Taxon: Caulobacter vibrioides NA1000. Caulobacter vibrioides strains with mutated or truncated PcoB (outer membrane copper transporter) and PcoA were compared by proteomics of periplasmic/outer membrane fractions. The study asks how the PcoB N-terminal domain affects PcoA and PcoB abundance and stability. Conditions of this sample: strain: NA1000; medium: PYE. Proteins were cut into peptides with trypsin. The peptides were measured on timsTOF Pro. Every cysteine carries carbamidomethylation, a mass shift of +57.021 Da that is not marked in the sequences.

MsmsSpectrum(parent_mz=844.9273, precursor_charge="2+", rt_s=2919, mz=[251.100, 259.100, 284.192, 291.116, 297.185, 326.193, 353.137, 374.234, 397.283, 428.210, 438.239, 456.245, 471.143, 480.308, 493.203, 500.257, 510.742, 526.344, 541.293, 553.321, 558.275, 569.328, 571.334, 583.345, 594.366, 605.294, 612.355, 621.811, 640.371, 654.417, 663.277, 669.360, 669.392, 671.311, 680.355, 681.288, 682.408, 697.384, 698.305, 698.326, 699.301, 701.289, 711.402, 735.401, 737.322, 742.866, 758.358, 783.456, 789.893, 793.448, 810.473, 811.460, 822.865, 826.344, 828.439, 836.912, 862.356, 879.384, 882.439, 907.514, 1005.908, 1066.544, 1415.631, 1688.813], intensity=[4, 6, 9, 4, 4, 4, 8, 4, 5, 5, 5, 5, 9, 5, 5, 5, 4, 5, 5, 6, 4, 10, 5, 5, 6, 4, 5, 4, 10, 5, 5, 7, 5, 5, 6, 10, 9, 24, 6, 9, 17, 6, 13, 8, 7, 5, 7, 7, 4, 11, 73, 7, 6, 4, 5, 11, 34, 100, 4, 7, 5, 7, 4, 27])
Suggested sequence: VALLQDGIPLNDSGNY, probability 90%
Modified residues: none; Molecular formula: C74H117N19O26; Precursor error: -1.0 ppm; Explained intensity: 45%; Protein: TonB-dependent receptor (CCNA_00210, A0A0H3C4Q2); Residues: 111-126; Species: Caulobacter vibrioides; Order not shown by the fragments: V1-L3, Q5-D6, L10-Y16
Peaks accounted for: 284.192 b3, 397.283 b4, 640.371 b6, 669.392 a7, 680.355 b7-NH3, 697.384 b7, 793.448 b8-NH3, 810.473 b8, 862.356 y8-NH3, 879.384 y8, 907.514 b9